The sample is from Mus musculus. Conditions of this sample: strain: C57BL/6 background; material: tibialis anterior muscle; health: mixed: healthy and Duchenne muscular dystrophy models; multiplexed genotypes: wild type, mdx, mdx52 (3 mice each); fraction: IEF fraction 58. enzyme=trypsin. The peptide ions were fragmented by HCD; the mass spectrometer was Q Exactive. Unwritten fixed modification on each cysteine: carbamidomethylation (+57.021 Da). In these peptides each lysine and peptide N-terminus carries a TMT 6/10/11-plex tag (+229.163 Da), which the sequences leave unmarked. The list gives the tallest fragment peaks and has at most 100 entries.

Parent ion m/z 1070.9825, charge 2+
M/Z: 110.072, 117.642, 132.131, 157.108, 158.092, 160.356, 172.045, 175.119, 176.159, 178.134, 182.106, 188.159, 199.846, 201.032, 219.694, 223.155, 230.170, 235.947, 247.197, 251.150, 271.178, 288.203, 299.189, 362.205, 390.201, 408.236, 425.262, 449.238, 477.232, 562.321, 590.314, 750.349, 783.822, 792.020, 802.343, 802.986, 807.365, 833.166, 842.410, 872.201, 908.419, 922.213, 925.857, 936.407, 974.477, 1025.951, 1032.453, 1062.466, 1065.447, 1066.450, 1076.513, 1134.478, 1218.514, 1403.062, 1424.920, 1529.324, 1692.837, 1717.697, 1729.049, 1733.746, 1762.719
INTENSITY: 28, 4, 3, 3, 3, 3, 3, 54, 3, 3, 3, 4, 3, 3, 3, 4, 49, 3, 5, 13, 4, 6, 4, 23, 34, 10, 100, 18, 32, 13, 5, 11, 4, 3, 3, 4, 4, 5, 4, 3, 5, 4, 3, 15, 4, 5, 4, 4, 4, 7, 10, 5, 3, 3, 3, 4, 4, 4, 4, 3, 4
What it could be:
  CSLCGEESFGTGSDHLR (high)
Mods: only the fixed ones
Molecular formula: C84[13C]4H138N25[15N]O32S2
Calculated mass: 2139.9516 Da
Share of listed intensity explained: 79%
Bond coverage: 11 of 16
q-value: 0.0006
From protein: Phosphoglucomutase-like protein 5 (Pgm5, Q8BZF8)
Identified fragments: y(3) at 425.262; y(1) at 175.119; tag ion at 230.170; b(1) at 390.201; b(2) at 477.232; imm H at 110.072; a(1) at 362.205; a(2) at 449.238; b(6) at 936.407; a(3) at 562.321; int HL at 251.150; b(4) at 750.349; y(10) at 1076.513; y(3)-NH3 at 408.236; y(2) at 288.203; b(3) at 590.314; a(6) at 908.419; b(8)-H2O at 1134.478; prec-NH3^2 at 1062.466; y(8) at 842.410; int HL-CO at 223.155; b(7) at 1065.447; y(2)-NH3 at 271.178; b(5) at 807.365; y(16)-H2O at 1733.746; y(1)-NH3 at 158.092; y(1)-H2O at 157.108